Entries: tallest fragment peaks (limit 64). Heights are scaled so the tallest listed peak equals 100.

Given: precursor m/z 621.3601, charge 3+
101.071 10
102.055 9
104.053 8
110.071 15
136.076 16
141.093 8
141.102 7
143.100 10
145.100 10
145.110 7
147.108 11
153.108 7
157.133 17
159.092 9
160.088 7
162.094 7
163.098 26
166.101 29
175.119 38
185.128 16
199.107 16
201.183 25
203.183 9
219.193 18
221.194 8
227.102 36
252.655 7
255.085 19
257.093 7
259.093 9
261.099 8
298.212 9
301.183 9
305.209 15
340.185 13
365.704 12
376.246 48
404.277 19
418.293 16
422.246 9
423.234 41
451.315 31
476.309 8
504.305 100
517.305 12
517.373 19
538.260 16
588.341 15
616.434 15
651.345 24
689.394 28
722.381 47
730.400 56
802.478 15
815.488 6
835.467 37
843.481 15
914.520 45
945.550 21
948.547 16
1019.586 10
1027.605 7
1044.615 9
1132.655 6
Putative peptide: (+304.21)-AQPELAILAIN(+0.98)TFR
Match probability: 99%
Next best: none found
Elemental formula: C78[13C]7H140N21[15N]O24
Precursor mass error: -1.7 ppm
Matched intensity: 56%
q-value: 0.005
Neutral mass: 1861.058 Da
Stretches of unproven order: P3-E4, T12-F13
Peak labels: {"b2": 504.305, "b4": 730.400, "b1": 376.246, "y6": 722.381, "b6": 914.520, "y3": 423.234, "y1": 175.119, "y7": 835.467, "int. PE": 227.102, "y5": 651.345, "int. LA-28": 157.133, "y8": 948.547, "int. LA": 185.128, "y4": 538.260, "int. PE-28": 199.107, "b5": 843.481, "intact tag": 305.209, "int. PEL": 340.185, "y9": 1019.586, "immonium Q": 101.071, "immonium E": 102.055, "int. LAI": 298.212, "a2": 476.309, "b7": 1027.605, "a5": 815.488}

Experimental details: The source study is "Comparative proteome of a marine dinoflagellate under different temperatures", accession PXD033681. Sampled organism(s): Prorocentrum donghaiense. The sample: material: cells; medium: K medium in filtered seawater (30 psu); itraq mix: 19, 22, 25 and 28 °C, two biological replicates each. The protease here was trypsin. These are HCD spectra acquired on Q Exactive.